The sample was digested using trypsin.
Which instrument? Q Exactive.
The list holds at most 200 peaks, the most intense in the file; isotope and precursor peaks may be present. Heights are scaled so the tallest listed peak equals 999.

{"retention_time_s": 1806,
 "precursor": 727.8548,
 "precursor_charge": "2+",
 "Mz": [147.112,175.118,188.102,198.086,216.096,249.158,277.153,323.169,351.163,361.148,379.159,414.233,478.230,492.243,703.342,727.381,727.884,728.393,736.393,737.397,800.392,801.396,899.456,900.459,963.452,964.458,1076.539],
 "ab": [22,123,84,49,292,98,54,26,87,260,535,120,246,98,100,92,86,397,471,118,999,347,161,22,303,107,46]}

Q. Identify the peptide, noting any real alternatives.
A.
1) NTYIYPPQPSM[+15.9949]K (firm)

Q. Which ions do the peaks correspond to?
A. 147.112 (y(1)), 478.230 (y(4)), 703.342 (y(6)), 800.392 (y(7)), 963.452 (y(8)), 1076.539 (y(9)), 216.096 (b(2)), 379.159 (b(3)), 492.243 (b(4)), 414.233 (y(4)-CH4SO), 736.393 (y(7)-CH4SO), 899.456 (y(8)-CH4SO), 198.086 (b(2)-H2O), 361.148 (b(3)-H2O), 188.102 (a(2)), 351.163 (a(3)), 249.158 (internal YI-CO), 277.153 (internal YI), 323.169 (internal PPQ), 737.397 (y(7)-CH4SO isotope), 801.396 (y(7) isotope), 900.459 (y(8)-CH4SO isotope), 964.458 (y(8) isotope)

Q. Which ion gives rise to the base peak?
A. Ion: y(7). m/z: 800.392. Corresponds to the last 7 residues (PPQPSMK), charge 1+.